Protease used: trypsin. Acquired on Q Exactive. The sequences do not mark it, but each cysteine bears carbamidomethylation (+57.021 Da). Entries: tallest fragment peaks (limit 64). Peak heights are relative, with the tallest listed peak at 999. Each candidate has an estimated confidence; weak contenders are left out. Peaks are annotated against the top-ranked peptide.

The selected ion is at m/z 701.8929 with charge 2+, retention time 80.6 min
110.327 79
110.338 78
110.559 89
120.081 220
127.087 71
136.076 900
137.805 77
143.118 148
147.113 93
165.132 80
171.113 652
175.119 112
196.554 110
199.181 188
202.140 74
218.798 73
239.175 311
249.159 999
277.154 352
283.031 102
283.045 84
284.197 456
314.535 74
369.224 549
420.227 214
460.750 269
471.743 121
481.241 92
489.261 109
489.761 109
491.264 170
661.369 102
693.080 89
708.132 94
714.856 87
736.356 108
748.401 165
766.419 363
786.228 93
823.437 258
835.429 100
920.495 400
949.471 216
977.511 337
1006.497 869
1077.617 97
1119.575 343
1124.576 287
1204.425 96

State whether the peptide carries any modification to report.
No reportable modification.

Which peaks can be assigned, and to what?
147.113 y1 +K
420.227 y3 +CI
491.264 y4 +A
661.369 y6 +GL
748.401 y7 +S
835.429 y8 +S
949.471 y10 +GG
1006.497 y11 +G
1119.575 y12 +I
171.113 b2 +VA
284.197 b3 +I
143.118 a2

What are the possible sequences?
VAIIGGGSSGLACIK (0.99)
Further peaks fit a co-eluting peptide: YLFGPGPSNVPPR (2+, m/z 700.87): y1 175.119, b2 277.154, y3 369.224, b4 481.241, y7 766.419, y8 823.437, y9 920.495, y10 977.511, y11 1124.576